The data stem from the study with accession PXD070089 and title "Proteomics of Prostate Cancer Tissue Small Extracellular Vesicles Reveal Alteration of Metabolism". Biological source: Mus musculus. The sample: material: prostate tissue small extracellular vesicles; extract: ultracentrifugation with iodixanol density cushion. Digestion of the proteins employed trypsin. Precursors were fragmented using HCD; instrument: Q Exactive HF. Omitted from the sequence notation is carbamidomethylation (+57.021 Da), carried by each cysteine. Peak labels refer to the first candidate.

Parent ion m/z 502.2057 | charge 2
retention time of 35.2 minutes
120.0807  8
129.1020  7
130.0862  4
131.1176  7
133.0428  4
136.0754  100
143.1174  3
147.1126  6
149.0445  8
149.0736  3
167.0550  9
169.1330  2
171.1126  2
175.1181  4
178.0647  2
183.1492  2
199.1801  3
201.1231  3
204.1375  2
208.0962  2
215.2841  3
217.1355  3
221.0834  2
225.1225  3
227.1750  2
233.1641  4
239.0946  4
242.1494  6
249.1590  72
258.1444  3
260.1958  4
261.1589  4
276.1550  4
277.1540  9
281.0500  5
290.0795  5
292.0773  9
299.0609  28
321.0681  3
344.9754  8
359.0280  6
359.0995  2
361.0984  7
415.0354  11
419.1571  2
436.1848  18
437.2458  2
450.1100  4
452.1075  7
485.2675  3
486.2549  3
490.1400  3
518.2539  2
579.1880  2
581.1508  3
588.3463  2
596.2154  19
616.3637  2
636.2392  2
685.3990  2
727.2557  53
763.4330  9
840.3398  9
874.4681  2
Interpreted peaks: 147.11 -> y1 | 276.16 -> y2 | 436.18 -> y3 | 596.22 -> y4 | 727.26 -> y5 | 840.34 -> y6 | 277.15 -> b2 | 129.10 -> y1-H2O | 130.09 -> y1-NH3 | 258.14 -> y2-H2O | 419.16 -> y3-NH3 | 579.19 -> y4-NH3 | 249.16 -> a2 | 290.08 -> int(CE) | 292.08 -> int(MC) | 321.07 -> int(CC) | 450.11 -> int(CCE) | 452.11 -> int(MCC) | 581.15 -> int(MCCE) | 133.04 -> imm(C(cam)) | 136.08 -> imm(Y)
Possible sequences:
1. YIMCCEK [99%]
Mass error: -0.4 ppm
Share of listed intensity explained: 64%
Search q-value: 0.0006
Source protein: Prostate and testis expressed protein 4 (Pate4, Q09098)
Protein positions: 87-93
Organism: Mus musculus
Cleavage: one end was not made by the enzyme
Order taken from the database: none